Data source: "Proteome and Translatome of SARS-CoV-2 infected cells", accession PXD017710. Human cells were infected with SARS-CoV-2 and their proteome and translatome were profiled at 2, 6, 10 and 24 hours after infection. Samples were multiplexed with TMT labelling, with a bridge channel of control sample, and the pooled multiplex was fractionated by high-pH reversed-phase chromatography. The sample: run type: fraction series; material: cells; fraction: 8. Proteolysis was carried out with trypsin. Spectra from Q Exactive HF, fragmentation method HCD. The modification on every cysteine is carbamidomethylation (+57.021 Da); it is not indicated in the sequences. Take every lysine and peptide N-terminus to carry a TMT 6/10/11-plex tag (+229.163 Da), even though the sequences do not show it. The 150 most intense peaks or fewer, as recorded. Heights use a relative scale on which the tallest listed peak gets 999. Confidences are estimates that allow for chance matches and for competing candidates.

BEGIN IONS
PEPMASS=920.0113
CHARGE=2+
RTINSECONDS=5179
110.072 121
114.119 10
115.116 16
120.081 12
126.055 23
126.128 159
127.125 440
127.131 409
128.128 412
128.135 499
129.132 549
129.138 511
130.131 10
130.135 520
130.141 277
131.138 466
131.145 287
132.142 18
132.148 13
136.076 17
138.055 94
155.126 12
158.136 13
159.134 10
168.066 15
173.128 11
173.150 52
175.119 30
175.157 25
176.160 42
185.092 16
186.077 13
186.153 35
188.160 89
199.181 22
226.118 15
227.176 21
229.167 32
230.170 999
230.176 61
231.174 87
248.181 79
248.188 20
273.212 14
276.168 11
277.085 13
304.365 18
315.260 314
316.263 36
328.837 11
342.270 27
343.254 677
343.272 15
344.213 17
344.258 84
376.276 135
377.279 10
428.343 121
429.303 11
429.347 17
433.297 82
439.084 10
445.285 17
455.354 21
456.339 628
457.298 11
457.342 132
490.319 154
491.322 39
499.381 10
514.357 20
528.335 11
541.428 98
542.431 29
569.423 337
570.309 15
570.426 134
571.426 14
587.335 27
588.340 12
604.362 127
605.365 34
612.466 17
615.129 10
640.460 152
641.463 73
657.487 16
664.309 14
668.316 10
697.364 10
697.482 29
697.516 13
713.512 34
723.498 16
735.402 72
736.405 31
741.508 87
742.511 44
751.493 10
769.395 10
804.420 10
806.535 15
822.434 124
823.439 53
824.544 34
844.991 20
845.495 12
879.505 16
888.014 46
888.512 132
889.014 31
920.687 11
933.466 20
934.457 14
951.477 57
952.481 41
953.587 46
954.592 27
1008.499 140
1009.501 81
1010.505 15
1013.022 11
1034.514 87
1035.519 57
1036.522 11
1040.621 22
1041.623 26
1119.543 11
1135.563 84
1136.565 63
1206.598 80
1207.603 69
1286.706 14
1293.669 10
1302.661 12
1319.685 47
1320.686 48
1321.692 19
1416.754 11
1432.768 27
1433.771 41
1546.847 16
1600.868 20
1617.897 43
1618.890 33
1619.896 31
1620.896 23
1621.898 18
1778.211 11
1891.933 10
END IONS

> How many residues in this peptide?
It has 13 residues.

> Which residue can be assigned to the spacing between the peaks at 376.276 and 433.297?
The step is 57.021; glycine (G) has residue mass 57.021 and matches it.

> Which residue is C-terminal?
Lysine, i.e. K.

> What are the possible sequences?
LLLATM(ox)ESMNGGK
Estimated confidence: 99%

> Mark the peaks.
tag reporter (126.128); tag reporter (127.125); tag reporter (127.131); tag reporter (128.128); tag reporter (128.135); tag reporter (129.132); tag reporter (129.138); tag reporter (130.131); tag reporter (130.135); tag reporter (130.141); tag reporter (131.138); tag reporter (131.145); tag reporter isotope (132.142); tag reporter isotope (132.148); internal-LL-CO (199.181); internal-LL (227.176); whole tag (230.170); whole tag isotope (231.174); internal-M(ox)E (277.085); a1 (315.260); a1 isotope (316.263); b1 (343.254); b1 isotope (344.258); y1 (376.276); y1 isotope (377.279); a2 (428.343); a2 isotope (429.347); y2 (433.297); b2 (456.339); b2 isotope (457.342); y3 (490.319); y3 isotope (491.322); a3 (541.428); a3 isotope (542.431); b3 (569.423); b3 isotope (570.426); b3 2nd isotope (571.426); y4-NH3 (587.335); y4-NH3 isotope (588.340); y4 (604.362); y4 isotope (605.365); a4 (612.466); b4 (640.460); b4 isotope (641.463); a5 (713.512); b5-H2O (723.498); y5 (735.402); y5 isotope (736.405); b5 (741.508); b5 isotope (742.511); y6-H2O (804.420); y6 (822.434); y6 isotope (823.439); b6-CH4SO (824.544); prec-CH4SO^2 (888.014); y7-H2O (933.466); y7-NH3 (934.457); y7 (951.477); y7 isotope (952.481); b7-CH4SO (953.587); b7-CH4SO isotope (954.592); y8-CH4SO (1034.514); y8-CH4SO isotope (1035.519); y8-CH4SO 2nd isotope (1036.522); b8-CH4SO (1040.621); b8-CH4SO isotope (1041.623); y9-CH4SO (1135.563); y9-CH4SO isotope (1136.565); y10-CH4SO (1206.598); y10-CH4SO isotope (1207.603); y11-CH4SO (1319.685); y11-CH4SO isotope (1320.686); y11-CH4SO 2nd isotope (1321.692); y12-CH4SO (1432.768); y12-CH4SO isotope (1433.771)